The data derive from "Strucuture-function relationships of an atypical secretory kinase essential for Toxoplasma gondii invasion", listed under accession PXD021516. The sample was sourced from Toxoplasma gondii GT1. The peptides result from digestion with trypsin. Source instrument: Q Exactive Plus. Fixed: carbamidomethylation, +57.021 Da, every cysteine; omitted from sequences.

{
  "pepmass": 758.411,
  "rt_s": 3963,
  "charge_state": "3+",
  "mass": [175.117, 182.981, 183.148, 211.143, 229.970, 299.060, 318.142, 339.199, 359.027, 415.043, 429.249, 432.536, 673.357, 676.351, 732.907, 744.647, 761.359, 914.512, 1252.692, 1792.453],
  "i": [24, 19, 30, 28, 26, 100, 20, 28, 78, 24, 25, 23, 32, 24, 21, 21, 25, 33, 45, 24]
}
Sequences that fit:
1. TCFAPIAFLPLQQLEQQLR - fairly high, 90%
Modified residues: only the fixed ones; Elemental formula: C104H165N27O28S; Monoisotopic mass: 2272.2038 Da; Matched intensity: 28%; Bond coverage: 4 of 18; Neutral mass: 2272.211 Da; Residues the ladder does not order: T1-A7, F8-L9, P10-L14, E15-L18
Fragment assignments: 175.117 [y1] | 339.199 [PLQ internal] | 429.249 [FAPI internal] | 673.357 [y5] | 761.359 [b7] | 1252.692 [y10]